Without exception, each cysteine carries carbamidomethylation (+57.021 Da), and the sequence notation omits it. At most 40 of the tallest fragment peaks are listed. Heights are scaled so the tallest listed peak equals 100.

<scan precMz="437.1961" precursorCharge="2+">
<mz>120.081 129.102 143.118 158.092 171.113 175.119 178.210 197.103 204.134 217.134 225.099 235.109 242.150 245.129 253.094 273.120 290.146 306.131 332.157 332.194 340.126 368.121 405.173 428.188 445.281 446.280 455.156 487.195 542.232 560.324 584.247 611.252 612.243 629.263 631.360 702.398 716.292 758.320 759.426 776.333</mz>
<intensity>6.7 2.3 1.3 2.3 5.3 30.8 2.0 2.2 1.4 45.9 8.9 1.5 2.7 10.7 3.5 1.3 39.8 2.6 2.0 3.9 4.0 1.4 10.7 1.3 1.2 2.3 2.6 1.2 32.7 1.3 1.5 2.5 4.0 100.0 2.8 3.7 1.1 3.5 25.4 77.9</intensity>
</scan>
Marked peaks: 175.119 (y1 +R); 290.146 (y2 +D); 405.173 (y3 +D); 542.232 (y4 +H); 629.263 (y5 +S); 776.333 (y6 +F); 245.129 (b2 +PF); 332.157 (b3 +S); 584.247 (b5 +HD); 158.092 (y1-NH3); 273.120 (y2-NH3); 611.252 (y5-H2O); 612.243 (y5-NH3); 306.131 (y5-H2O++); 758.320 (y6-H2O); 217.134 (a2); 428.188 (precursor-H2O++); 197.103 (int. SH-CO); 225.099 (int. SH); 235.109 (int. FS); 253.094 (int. HD); 340.126 (int. SHD); 368.121 (int. HDD); 455.156 (int. SHDD); 487.195 (int. FSHD); 120.081 (imm. F)
ID: PFSHDDR
Certainty: very high
Mods: none | Precursor mass error: -0.0 ppm | Cleavages seen: 6 of 6 | Measured neutral mass: 872.378 Da | Peptide ends: one end was not made by the enzyme | Residues whose order the peaks leave open: none

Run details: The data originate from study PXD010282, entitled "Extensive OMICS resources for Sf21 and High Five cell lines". The study's record names Spodoptera frugiperda and Trichoplusia ni. Recorded for this sample: strain: High Five; material: cells; extract: tryptic peptides, high pH reversed-phase prefractionated; method: MaxQuant Andromeda peak list, HCD FTMS. Protease for the digest: trypsin. Where isotope peaks gave a fragment's charge, it was converted to its singly charged m/z.